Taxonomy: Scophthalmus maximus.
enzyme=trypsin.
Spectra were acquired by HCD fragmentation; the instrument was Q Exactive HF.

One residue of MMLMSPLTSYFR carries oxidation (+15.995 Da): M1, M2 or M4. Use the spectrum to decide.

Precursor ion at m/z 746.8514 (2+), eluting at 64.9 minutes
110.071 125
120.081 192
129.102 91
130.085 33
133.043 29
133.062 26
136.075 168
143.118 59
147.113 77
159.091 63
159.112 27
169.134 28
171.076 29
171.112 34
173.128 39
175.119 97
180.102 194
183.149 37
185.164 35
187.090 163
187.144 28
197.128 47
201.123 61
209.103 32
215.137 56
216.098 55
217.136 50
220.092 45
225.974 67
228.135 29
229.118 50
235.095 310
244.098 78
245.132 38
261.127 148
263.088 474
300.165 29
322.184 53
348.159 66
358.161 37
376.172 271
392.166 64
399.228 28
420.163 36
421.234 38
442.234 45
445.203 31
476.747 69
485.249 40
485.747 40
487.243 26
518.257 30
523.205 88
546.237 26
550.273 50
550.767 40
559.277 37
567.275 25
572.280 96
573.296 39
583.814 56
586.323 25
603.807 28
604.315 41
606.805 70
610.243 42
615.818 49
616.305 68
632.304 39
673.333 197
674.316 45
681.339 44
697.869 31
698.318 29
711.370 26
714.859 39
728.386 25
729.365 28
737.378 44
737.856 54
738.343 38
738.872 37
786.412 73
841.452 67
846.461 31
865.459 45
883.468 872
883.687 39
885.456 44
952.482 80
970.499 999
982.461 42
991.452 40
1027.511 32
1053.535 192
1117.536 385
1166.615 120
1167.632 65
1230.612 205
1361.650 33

b2 at 263.088, b3 at 376.172 and y9 at 1117.536 will fit M4 but will not fit M2. b2 at 263.088, b3 at 376.172 and y9 at 1117.536 will fit M4 but will not fit M1. The modified residue is M4: MMLM[+15.9949]SPLTSYFR.

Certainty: very strong
Interpreted peaks:
y1: 175.119
y2: 322.184
y3: 485.249
y4: 572.280
y5: 673.333
y6: 786.412
y7: 883.468
y7^2+: 442.234
y8: 970.499
y8^2+: 485.747
y9: 1117.536
y9^2+: 559.277
y10: 1230.612
y10^2+: 615.818
y11: 1361.650
y11^2+: 681.339
b2: 263.088
b3: 376.172
b4: 523.205
b5: 610.243
y7-H2O: 865.459
y8-H2O: 952.482
y8-H2O^2+: 476.747
y9-CH4SO: 1053.535
y9-H2O^2+: 550.273
y9-NH3^2+: 550.767
y10-CH4SO: 1166.615
y10-CH4SO^2+: 583.814
y10-H2O^2+: 606.805
b3-H2O: 358.161
b5-CH4SO: 546.237
a2: 235.095
prec-CH4SO^2+: 714.859
prec-H2O^2+: 737.856
prec-NH3^2+: 738.343
int LT-CO: 187.144
int LT-H2O: 197.128
int LT: 215.137
int ML-CO: 217.136
int ML: 245.132
int LM[+15.9949]: 261.127
int LM[+15.9949]S: 348.159
int MLM[+15.9949]: 392.166
imm. F: 120.081
imm. Y: 136.075